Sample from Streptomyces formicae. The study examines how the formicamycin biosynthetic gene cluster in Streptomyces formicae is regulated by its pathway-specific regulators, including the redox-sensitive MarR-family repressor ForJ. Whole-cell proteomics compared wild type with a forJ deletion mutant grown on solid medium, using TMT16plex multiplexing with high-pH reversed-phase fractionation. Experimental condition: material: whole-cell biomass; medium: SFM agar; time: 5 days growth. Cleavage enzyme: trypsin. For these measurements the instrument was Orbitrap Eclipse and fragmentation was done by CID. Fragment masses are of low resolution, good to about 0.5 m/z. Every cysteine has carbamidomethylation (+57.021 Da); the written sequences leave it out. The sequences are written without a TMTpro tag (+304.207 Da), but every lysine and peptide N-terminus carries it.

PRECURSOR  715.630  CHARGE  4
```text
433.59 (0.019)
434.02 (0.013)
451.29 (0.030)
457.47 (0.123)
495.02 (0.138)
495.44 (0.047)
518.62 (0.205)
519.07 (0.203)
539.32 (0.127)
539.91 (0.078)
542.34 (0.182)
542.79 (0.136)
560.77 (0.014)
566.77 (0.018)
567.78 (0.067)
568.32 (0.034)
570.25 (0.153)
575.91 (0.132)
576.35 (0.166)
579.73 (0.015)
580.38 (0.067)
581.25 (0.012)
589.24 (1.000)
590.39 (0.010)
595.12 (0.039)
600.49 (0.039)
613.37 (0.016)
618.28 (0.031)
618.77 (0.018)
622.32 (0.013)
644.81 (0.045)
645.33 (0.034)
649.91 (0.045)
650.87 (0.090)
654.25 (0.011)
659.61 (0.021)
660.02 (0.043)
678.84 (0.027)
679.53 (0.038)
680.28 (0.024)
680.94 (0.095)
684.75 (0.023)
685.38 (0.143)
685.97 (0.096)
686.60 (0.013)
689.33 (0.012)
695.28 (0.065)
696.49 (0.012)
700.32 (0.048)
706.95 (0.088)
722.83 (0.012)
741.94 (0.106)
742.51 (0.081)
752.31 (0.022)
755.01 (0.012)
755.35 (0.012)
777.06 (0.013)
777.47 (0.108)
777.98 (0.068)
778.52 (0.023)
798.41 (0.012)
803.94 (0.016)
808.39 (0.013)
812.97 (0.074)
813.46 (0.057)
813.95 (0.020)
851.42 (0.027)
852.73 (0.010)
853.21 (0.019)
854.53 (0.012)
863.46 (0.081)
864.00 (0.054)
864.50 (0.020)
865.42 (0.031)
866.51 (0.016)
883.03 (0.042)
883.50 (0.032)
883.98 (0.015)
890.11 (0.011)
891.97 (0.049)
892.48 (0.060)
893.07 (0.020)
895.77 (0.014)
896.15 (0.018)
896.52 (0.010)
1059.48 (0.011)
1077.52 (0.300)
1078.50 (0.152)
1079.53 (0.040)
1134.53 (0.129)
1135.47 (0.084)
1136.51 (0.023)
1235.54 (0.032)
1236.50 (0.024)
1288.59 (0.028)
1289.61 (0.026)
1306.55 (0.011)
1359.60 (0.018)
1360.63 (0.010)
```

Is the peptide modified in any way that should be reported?
No, nothing to report.

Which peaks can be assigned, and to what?
y3 +FER (451.29); y4 +E (580.38); y5 +D (695.28); y7 +GL (865.42); y9 +PD (1077.52); y9^2 (539.32); y10 +G (1134.53); y10^2 (567.78); y11 +T (1235.54); y11^2 (618.28); b5^2 (600.49); b6^2 +V (649.91); b7^2 +A (685.38); b8^2 +I (741.94); b9^2 +A (777.47); b10^2 +A (812.97); b11^2 +T (863.46); b12^2 +G (891.97); y4 M+1 (581.25); y9 M+1 (1078.50); y10 M+1 (1135.47); y11 M+1 (1236.50)

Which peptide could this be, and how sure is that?
KEGFEVAIAATGPDGLDEFER
Estimated confidence: confident

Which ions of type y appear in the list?
y3, y4, y5, y7, y9, y10 and y11.

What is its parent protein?
Sensory transduction protein RegX3 (KY5_3736c, A0A291QBA7), residues 23 to 43.